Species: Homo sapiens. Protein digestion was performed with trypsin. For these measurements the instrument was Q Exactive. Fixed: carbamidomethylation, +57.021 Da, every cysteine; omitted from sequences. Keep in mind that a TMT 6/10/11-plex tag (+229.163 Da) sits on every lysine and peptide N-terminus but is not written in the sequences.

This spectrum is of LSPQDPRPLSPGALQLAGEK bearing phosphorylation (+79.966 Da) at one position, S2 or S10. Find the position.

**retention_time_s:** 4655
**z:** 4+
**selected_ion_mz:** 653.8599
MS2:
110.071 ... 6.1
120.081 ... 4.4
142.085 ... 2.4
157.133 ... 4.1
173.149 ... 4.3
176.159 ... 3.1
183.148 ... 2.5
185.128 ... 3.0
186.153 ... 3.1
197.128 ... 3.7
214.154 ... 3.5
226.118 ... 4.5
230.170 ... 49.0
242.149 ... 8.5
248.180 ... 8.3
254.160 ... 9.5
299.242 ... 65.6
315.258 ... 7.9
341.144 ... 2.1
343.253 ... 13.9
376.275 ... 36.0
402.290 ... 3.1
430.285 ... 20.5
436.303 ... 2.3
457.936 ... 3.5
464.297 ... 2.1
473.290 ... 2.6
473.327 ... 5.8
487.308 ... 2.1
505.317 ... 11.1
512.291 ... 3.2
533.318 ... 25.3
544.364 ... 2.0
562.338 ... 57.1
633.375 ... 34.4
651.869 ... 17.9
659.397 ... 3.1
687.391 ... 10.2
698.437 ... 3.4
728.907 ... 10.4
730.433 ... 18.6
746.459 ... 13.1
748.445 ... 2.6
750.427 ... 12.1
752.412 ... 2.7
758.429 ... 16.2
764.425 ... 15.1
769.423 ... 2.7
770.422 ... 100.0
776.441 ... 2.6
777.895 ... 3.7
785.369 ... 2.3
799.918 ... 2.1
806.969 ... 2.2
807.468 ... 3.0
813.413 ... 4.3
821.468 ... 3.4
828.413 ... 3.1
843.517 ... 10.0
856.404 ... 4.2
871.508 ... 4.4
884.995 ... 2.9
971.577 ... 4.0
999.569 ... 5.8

Modification site S10, peptide LSPQDPRPLS[Phospho]PGALQLAGEK. What is seen for b(2) at 430.285, b(7)^2 at 512.291 and b(5) at 770.422 fits S10 and does not fit S2.

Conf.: 99%
Fragment ions:
* 157.13 = AL-CO internal
* 185.13 = AL internal
* 214.15 = LQ-CO internal
* 226.12 = PQ internal
* 230.17 = tag ion
* 242.15 = LQ internal
* 254.16 = PR internal
* 315.26 = a(1)
* 341.14 = PQD internal
* 343.25 = b(1)
* 376.28 = y(1)
* 402.29 = a(2)
* 430.29 = b(2)
* 464.30 = PRPL internal
* 487.31 = y(2)-H2O
* 505.32 = y(2)
* 512.29 = b(7)^2
* 562.34 = y(3)
* 633.38 = y(4)
* 651.87 = b(10)-H3PO4^2
* 728.91 = b(12)-H3PO4^2
* 746.46 = y(5)
* 752.41 = b(5)-H2O
* 764.43 = b(13)-H3PO4^2
* 770.42 = b(5)
* 777.90 = b(12)^2
* 813.41 = b(13)^2
* 885.00 = b(15)-H3PO4^2